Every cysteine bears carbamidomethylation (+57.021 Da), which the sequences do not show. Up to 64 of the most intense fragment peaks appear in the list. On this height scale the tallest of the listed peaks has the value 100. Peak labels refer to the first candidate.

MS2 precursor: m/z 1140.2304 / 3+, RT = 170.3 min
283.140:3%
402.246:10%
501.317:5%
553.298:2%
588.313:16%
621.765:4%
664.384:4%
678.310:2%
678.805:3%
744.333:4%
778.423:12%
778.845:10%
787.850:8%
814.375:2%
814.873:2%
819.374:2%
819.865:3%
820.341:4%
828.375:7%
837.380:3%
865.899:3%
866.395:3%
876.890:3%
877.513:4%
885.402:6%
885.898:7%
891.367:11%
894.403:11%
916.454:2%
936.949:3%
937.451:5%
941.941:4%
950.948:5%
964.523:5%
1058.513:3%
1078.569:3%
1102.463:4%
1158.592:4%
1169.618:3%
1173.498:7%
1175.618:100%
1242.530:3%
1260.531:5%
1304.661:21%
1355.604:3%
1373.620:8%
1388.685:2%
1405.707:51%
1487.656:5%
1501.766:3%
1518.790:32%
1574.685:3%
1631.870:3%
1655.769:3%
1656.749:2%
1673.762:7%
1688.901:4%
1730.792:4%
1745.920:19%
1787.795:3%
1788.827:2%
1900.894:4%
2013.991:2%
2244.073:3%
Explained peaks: 283.140 (internal APN), 402.246 (y3), 501.317 (y4), 588.313 (y10 2+), 621.765 (b12-H2O 2+), 664.384 (y5), 678.310 (b13-H2O 2+), 678.805 (b13-NH3 2+), 744.333 (b14 2+), 778.423 (y6), 778.845 (b15-H2O 2+), 787.850 (b15 2+), 820.341 (b7), 828.375 (b16-H2O 2+), 837.380 (b16 2+), 865.899 (b17 2+), 866.395 (b17 2+ M+1), 885.402 (b18-H2O 2+), 885.898 (b18-NH3 2+), 891.367 (b8), 894.403 (b18 2+), 941.941 (b19-H2O 2+), 950.948 (b19 2+), 964.523 (y8), 1078.569 (y9), 1102.463 (b10), 1158.592 (y10-NH3), 1173.498 (b11), 1175.618 (y10), 1242.530 (b12-H2O), 1260.531 (b12), 1304.661 (y11), 1355.604 (b13-H2O), 1373.620 (b13), 1388.685 (y12-NH3), 1405.707 (y12), 1487.656 (b14), 1501.766 (y13-NH3), 1518.790 (y13), 1574.685 (b15), 1631.870 (y14), 1655.769 (b16-H2O), 1656.749 (b16-NH3), 1673.762 (b16), 1688.901 (y15), 1730.792 (b17), 1745.920 (y16), 1787.795 (b18), 1900.894 (b19), 2013.991 (b20), 2244.073 (b22)
Shortlist:
1) AAEYM(+15.99)THAPNASINSVGGIITEPNSVNYVNLR [99%]
Modified residues: oxidation on M5
Mass error: +2.1 ppm
Observed mass: 3417.669 Da
Order not fixed by the main ion series: A1-H7, P9-N10, S25-V26, N30-R32

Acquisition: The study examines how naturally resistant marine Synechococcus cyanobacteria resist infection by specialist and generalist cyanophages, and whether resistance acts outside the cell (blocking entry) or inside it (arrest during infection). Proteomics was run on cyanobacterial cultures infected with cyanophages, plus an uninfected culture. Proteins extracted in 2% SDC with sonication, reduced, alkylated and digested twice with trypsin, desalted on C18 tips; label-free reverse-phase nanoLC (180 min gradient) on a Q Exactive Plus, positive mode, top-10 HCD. Sample conditions: organism: Synechococcus; treatment: cyanophage infection. The peptides come from proteins digested with trypsin. Fragmentation type: HCD.